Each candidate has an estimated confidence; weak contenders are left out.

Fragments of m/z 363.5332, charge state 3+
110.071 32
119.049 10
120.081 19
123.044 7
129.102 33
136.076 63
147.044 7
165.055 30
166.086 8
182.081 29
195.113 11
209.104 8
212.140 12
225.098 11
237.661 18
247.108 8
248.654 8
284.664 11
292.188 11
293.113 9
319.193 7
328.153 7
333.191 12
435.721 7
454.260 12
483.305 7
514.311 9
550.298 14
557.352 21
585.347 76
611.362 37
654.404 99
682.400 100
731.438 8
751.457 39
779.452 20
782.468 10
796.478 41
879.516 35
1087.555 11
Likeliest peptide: RTKQAPPQY
Certainty: 99%
PTMs: none
Elemental formula: C48H77N15O14
Mass error: +0.3 ppm
Explained intensity: 55%
Cleavages seen: 5 of 8
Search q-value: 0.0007
Organism: Homo sapiens
Observed mass: 1087.578 Da
Peak annotations: y1 = 182.081, b4 = 514.311, b5 = 585.347, b6 = 682.400, b7 = 779.452, b8^2+ = 454.260, y2-NH3 = 293.113, b4-H2O^2+ = 248.654, b5-NH3^2+ = 284.664, b6-NH3^2+ = 333.191, a5 = 557.352, a6 = 654.404, a7 = 751.457, imm(Y) = 136.076

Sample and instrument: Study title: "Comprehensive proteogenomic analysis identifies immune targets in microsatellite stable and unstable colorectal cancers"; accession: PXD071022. The sample analysed here came from Homo sapiens. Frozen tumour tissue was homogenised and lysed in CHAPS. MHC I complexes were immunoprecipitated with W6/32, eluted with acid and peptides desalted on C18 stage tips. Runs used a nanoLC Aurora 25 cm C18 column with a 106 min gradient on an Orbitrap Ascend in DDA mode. Sample details: material: primary tumor tissue (colon); clinical group: colorectal adenocarcinoma; extract: HLA class I peptides (W6/32 immunoprecipitation). Sample preparation did not include digestion with a protease. The experiment used Orbitrap Ascend as its mass spectrometer.